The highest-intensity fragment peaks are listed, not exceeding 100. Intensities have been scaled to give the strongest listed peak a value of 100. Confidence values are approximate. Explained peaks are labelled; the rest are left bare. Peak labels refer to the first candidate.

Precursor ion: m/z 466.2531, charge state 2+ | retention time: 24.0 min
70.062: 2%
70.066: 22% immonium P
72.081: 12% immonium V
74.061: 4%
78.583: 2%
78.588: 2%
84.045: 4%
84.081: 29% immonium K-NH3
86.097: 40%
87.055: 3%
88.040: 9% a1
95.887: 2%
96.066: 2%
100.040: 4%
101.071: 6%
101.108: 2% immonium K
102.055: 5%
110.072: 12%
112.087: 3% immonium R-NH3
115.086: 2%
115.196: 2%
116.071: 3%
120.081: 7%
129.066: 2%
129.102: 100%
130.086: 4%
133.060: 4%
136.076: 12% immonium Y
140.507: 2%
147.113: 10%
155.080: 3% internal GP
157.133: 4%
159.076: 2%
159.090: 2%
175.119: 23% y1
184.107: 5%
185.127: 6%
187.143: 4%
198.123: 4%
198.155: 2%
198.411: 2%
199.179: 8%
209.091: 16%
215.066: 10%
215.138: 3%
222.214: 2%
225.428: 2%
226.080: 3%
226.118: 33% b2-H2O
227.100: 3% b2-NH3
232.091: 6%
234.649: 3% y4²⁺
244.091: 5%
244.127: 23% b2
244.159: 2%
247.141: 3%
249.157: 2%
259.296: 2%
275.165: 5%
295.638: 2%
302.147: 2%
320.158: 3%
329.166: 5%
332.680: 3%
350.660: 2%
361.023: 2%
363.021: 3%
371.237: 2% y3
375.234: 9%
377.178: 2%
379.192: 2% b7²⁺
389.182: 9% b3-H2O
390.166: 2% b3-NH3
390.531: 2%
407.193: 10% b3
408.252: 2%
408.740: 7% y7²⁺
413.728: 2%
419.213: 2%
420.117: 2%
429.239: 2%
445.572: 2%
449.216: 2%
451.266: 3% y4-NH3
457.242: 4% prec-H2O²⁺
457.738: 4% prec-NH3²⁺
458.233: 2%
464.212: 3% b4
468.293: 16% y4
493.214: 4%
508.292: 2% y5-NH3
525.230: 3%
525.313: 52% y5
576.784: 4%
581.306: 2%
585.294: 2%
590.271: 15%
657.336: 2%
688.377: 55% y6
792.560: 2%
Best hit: DKYGPPVR - 0.99
Mods: none
Elemental formula: C42H66N12O12
Precursor error: -0.7 ppm
Matched intensity: 46%
Species: Homo sapiens
Observed mass: 930.492 Da
Order not shown by the fragments: P6-V7

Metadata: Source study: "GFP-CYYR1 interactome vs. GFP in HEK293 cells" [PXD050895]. The biological source of the sample is Homo sapiens. Digestion was done with trypsin. Spectra were acquired by HCD fragmentation; the instrument was Q Exactive HF-X.